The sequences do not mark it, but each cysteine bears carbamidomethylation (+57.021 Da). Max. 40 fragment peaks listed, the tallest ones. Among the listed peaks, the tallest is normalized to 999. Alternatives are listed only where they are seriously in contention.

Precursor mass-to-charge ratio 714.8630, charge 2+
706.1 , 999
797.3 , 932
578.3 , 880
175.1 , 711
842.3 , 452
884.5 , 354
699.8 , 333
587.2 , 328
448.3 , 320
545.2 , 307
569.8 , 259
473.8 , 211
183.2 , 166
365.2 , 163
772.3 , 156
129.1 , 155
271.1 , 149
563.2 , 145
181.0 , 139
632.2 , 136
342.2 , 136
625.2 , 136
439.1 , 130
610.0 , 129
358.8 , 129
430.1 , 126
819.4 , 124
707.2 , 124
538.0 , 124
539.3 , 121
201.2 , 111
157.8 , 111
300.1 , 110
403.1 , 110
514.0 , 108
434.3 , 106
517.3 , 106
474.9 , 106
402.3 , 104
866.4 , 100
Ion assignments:
175.1 y1
402.3 y3
587.2 y5
797.3 y7
884.5 y8
578.3 y10++
430.1 b4
545.2 b5
632.2 b6
365.2 b7++
842.3 b8
271.1 y2-NH3
706.1 precursor-H2O++
What it could be:
  ASDRDSPINANLR 99%
Mods: none
Chemical formula: C57H97N21O22
Theoretical neutral mass: 1427.7117 Da
Share of listed intensity explained: 58%
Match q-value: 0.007
Measured neutral mass: 1427.711 Da

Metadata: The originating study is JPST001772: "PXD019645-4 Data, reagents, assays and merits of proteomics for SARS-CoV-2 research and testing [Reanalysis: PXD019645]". The peptides come from proteins digested with trypsin. Instrument used: Orbitrap Fusion Lumos. The fragment scans are low resolution (about ±0.5 m/z).